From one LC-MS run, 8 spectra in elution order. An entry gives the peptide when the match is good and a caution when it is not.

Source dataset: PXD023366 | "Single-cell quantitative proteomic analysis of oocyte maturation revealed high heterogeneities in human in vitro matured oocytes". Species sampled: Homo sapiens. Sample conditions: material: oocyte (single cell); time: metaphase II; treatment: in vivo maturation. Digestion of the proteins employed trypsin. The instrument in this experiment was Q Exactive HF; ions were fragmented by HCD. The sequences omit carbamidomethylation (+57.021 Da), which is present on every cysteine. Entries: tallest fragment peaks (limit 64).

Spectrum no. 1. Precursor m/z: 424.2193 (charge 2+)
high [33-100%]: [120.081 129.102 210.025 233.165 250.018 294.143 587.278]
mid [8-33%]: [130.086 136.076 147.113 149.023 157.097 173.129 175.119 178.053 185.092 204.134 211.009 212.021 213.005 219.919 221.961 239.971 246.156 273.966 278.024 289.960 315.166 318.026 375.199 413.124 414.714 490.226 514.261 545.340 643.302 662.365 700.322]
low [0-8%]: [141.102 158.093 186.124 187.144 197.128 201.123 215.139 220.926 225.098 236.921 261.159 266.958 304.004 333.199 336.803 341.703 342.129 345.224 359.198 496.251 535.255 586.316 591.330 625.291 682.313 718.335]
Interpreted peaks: y1 +R at 175.119, y2 +A at 246.156, y3 +E at 375.199, y4 +D at 490.226, y5 +P at 587.278, y5²⁺ at 294.143, b2 +FL at 261.159, y1-NH3 at 158.093, a2 at 233.165, int PDE at 342.129, imm(F) at 120.081
Candidate: FLPDEAR
Assignment confidence: leaning, 80%
Other candidates: nothing close

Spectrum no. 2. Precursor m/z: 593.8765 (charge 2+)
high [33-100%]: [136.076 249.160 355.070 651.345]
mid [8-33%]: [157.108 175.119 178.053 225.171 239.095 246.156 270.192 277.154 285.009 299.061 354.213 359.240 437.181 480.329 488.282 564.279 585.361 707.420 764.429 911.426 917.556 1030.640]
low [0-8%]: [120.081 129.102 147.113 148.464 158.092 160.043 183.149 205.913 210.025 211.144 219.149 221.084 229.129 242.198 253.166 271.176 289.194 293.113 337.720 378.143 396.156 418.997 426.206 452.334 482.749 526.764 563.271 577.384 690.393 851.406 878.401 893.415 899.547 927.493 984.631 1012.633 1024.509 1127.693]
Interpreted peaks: y1 +R at 175.119, y6 at 707.420, y6²⁺ at 354.213, y8 +PL at 917.556, y9 +L at 1030.640, b2 +RL at 270.192, b4 +PL at 480.329, b5 +P at 577.384, b5²⁺ at 289.194, b6²⁺ +P at 337.720, b8 +PQ at 899.547, b9 +I at 1012.633, y1-H2O at 157.108, y1-NH3 at 158.092, y2-NH3 at 271.176, y6-NH3 at 690.393, b2-NH3 at 253.166, a2 at 242.198, a4 at 452.334, a9 at 984.631, parent-NH3²⁺ at 585.361
Candidate: RLPLPPPQIR
Assignment confidence: confident, 99%
Other candidates: nothing close
Modified residues: none; Calculated monoisotopic mass: 1185.7346 Da; Error: +3.2 ppm; Bonds covered: 7 of 9; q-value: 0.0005

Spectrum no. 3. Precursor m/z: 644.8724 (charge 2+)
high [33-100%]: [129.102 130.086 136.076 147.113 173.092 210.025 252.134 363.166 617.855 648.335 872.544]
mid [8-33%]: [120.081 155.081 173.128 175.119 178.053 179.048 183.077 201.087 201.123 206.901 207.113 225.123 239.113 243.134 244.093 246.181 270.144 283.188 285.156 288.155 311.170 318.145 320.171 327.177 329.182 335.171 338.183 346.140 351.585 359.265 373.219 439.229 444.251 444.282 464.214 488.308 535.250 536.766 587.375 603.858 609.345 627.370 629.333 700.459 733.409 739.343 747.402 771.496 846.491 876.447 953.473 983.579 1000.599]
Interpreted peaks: y1 +K at 147.113, y2 +V at 246.181, y3 +I at 359.265, y4 +E at 488.308, y5 +V at 587.375, y6 +I at 700.459, b2 +LS at 201.123, y1-H2O at 129.102, y1-NH3 at 130.086, a2 at 173.128
Candidate: LSATESIVEIVK
Assignment confidence: fairly confident, 95%
Other candidates: nothing close
Modified residues: none; Calculated monoisotopic mass: 1287.7286 Da; Error: +1.3 ppm; Bonds covered: 7 of 11; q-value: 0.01

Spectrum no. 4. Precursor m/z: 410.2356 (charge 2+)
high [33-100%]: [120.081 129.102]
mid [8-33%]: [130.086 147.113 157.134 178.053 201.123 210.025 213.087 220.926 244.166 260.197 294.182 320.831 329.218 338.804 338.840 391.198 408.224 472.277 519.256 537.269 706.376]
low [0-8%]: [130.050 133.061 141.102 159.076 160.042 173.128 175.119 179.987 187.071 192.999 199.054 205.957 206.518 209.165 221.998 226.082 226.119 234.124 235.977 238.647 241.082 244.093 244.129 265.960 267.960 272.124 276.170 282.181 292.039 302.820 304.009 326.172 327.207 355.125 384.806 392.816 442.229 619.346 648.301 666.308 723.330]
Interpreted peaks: y1 +K at 147.113, y2 +L at 260.197, y4 +PD at 472.277, y5 +F at 619.346, y6 +S at 706.376, b2 +IS at 201.123, y1-H2O at 129.102, y1-NH3 at 130.086, a2 at 173.128, int PDL at 326.172, imm(F) at 120.081
Candidate: ISFPDLK
Assignment confidence: fairly confident, 90%
Other candidates: nothing close
Modified residues: none; Calculated monoisotopic mass: 818.4538 Da; Error: +3.5 ppm; Bonds covered: 5 of 6; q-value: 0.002

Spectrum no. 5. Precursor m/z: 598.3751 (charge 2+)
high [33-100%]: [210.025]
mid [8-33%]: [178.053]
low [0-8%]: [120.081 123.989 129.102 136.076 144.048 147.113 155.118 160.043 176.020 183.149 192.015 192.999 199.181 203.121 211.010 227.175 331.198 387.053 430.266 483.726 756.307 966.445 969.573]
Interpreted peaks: y1 +K at 147.113, y4 +SPV at 430.266, y9 at 969.573, b2 +LL at 227.175, y1-H2O at 129.102, a2 at 199.181
Candidate: LLAQQLVSPVK
Assignment confidence: fairly confident, 90%
Other candidates: nothing close
Modified residues: none; Calculated monoisotopic mass: 1194.7336 Da; Error: +1.7 ppm; Bonds covered: 3 of 10; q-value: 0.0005

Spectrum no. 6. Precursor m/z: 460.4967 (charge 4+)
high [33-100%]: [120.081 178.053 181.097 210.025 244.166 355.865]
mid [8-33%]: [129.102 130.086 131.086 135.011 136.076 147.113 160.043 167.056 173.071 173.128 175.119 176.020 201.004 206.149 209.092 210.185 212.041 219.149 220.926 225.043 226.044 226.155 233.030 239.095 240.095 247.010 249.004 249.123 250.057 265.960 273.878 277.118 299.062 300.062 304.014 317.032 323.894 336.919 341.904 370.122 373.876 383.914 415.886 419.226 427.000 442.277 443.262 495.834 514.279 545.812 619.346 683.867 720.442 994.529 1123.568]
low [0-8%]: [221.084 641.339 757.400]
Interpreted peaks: y1 +K at 147.113, y2 +P at 244.166, y5 +PYH at 641.339, y9²⁺ at 545.812, y10²⁺ +F at 619.346, y11²⁺ +E at 683.867, y12²⁺ +F at 757.400, y1-H2O at 129.102, y1-NH3 at 130.086, y2-H2O at 226.155, b2-H2O at 209.092, imm(F) at 120.081, imm(Y) at 136.076
Candidate: EPVFEFVRPPPYHPK
Assignment confidence: confident, 99%
Other candidates: nothing close
Modified residues: none; Calculated monoisotopic mass: 1837.9515 Da; Error: +3.3 ppm; Bonds covered: 7 of 14; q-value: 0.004

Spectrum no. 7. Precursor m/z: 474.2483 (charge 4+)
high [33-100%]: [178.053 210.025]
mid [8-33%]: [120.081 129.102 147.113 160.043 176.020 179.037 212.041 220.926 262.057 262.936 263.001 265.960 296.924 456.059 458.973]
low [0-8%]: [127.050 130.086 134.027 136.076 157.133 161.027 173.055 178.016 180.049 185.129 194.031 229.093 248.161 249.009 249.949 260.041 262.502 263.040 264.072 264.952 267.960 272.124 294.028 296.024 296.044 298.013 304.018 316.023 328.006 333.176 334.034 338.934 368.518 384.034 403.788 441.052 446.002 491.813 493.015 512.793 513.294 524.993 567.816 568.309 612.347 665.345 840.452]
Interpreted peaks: y1 +K at 147.113, y5 at 612.347, y7 +LD at 840.452, y9²⁺ +AL at 512.793, b2 +DG at 173.055, b3 +V at 272.124, y1-H2O at 129.102, y1-NH3 at 130.086, y10-H2O²⁺ at 567.816, y10-NH3²⁺ at 568.309, y9²⁺ iso1 at 513.294
Candidate: DGVGDGQLQALLDHEAKK
Assignment confidence: fairly confident, 90%
Other candidates: nothing close
Modified residues: none; Calculated monoisotopic mass: 1892.9592 Da; Error: +2.6 ppm; Bonds covered: 6 of 17; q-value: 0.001

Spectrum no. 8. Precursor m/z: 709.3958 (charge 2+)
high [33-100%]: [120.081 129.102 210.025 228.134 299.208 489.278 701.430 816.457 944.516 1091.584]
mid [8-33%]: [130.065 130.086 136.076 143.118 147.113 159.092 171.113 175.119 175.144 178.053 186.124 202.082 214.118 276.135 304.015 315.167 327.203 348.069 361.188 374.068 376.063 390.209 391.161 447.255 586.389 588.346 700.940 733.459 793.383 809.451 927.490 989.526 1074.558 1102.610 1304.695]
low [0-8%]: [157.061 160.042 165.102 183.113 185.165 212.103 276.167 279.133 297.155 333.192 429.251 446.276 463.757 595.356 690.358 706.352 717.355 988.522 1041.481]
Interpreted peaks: y1 +R at 175.119, y2 +T at 276.167, y3 +N at 390.209, y4 +V at 489.278, y5 +V at 588.346, y6 +L at 701.430, y7 +D at 816.457, y8 +Q at 944.516, y9 +F at 1091.584, y12 +GGV at 1304.695, b2 +IG at 171.113, b3 +G at 228.134, b4 +V at 327.203, b7 +FQD at 717.355, y8-NH3 at 927.490, y8-H2O²⁺ at 463.757, y9-NH3 at 1074.558, a2 at 143.118, a4 at 299.208, int VN-CO at 186.124, int VN at 214.118, int FQ at 276.135, int VNT-H2O at 297.155, int VNT at 315.167, int GGVF at 361.188, int FQD at 391.161, imm(F) at 120.081
Candidate: IGGVFQDLVVNTR
Assignment confidence: confident, 99%
Other candidates: nothing close
Modified residues: none; Calculated monoisotopic mass: 1416.7725 Da; Error: +3.2 ppm; Bonds covered: 12 of 12; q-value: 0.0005